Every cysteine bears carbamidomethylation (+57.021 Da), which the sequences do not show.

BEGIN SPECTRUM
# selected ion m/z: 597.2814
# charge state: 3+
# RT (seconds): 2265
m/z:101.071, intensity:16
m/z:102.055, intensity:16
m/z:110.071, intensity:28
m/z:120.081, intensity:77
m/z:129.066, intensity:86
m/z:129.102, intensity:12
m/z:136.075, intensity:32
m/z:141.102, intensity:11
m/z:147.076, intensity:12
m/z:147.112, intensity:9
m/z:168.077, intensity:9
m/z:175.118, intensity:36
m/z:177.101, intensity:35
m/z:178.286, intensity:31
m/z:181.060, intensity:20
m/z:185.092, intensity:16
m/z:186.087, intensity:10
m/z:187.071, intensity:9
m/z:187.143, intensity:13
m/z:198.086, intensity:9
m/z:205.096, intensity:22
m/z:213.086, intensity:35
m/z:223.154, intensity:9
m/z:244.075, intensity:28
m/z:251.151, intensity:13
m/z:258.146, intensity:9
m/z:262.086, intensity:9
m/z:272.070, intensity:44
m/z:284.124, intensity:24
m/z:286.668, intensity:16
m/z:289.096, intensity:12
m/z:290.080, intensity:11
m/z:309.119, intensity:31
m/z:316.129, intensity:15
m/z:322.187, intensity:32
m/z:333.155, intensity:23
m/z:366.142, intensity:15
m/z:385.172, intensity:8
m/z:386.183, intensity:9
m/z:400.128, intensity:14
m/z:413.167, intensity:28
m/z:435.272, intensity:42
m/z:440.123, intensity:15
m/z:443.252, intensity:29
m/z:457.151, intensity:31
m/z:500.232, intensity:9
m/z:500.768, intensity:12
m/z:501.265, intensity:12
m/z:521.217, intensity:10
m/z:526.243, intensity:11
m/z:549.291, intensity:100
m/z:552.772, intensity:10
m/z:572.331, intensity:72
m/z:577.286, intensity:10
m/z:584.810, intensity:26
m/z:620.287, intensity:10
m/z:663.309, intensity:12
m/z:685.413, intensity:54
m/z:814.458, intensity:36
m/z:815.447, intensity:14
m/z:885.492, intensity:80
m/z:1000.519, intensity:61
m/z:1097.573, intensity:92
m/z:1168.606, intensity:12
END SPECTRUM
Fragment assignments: y(9)^2 at 549.291, y(9) at 1097.573, y(7) at 885.492, imm(F) at 120.081, y(4) at 572.331, y(8) at 1000.519, y(5) at 685.413, b(2)-H2O at 272.070, y(3) at 435.272, y(6) at 814.458, y(1) at 175.118, GF-CO internal at 177.101, PD internal at 213.086, y(2) at 322.187, b(4)-H2O at 457.151, y(7)^2 at 443.252, PDAE internal at 413.167, imm(H) at 110.071, y(10)^2 at 584.810, APD internal at 284.124, QGF internal at 333.155, GF internal at 205.096, imm(Q) at 101.071, a(1) at 102.055, PD-CO internal at 185.092, y(4)^2 at 286.668, b(3)-H2O at 400.128, LH internal at 251.151, y(10) at 1168.606, PDAELH internal at 663.309, CQ internal at 289.096, y(8)^2 at 500.768, b(2) at 290.080, QG internal at 186.087, DA internal at 187.071, a(2) at 262.086, LH-CO internal at 223.154
Putative IDs:
  ECQGFAPDAELHIFR (very high)
Calculated monoisotopic mass: 1788.8254 Da
Precursor mass error: -1.7 ppm
Share of listed intensity explained: 72%
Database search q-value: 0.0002
Source protein: Membrane-bound transcription factor site-1 protease (MBTPS1, Q14703)
Location: 262-276
Neutral mass: 1788.822 Da
Residues the ladder does not order: E1-C2, Q3-F5

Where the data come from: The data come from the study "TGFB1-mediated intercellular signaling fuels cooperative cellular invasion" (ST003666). The sample derives from Homo sapiens. The digesting enzyme was trypsin. Instrument used: Thermo Orbitrap Fusion Lumos Tribrid. Fragmentation used: HCD.